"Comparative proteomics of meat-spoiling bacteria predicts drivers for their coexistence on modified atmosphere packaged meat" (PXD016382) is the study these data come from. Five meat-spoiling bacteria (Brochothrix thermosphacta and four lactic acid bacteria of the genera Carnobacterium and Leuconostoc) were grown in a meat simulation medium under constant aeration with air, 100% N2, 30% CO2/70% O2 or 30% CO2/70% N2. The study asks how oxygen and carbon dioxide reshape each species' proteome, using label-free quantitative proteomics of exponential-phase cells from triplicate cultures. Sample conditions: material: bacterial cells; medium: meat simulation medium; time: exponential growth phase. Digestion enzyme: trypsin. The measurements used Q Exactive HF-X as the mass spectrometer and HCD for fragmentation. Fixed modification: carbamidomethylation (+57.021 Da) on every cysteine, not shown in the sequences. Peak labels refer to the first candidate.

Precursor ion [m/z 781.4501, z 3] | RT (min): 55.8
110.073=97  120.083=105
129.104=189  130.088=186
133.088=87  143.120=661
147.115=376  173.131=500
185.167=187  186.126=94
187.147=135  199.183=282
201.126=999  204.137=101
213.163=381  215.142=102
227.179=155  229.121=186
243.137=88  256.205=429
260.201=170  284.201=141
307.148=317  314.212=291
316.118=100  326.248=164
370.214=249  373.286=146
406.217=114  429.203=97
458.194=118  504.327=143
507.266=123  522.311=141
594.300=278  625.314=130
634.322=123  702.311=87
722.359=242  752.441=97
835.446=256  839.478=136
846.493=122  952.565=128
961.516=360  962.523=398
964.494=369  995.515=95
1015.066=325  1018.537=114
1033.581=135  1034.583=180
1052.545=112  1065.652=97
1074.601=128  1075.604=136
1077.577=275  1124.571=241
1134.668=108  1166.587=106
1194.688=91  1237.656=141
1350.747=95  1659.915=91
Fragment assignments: y1 = 147.115, y2 = 307.148, y3 = 406.217, y4 = 507.266, y5 = 594.300, y6 = 722.359, y7 = 835.446, y8 = 964.494, y9 = 1077.577, y15 = 1659.915, y19²⁺ = 1015.066, y21³⁺ = 752.441, b2 = 201.126, b3 = 314.212, b10 = 952.565, b11 = 1065.652, y1-H2O = 129.104, y1-NH3 = 130.088, b12-H2O = 1134.668, a2 = 173.131, internal-PSGK = 370.214
Call: SIIPSGKPATLSILEIQSTVCK
Confidence: secure, 99%
Theoretical neutral mass: 2341.2927 Da | Share of listed intensity explained: 44% | Bonds covered: 15 of 21 | Organism: Carnobacterium divergens | Measured neutral mass: 2341.328 Da | Order not shown by the fragments: P4-K7, P8-T10, S12-I13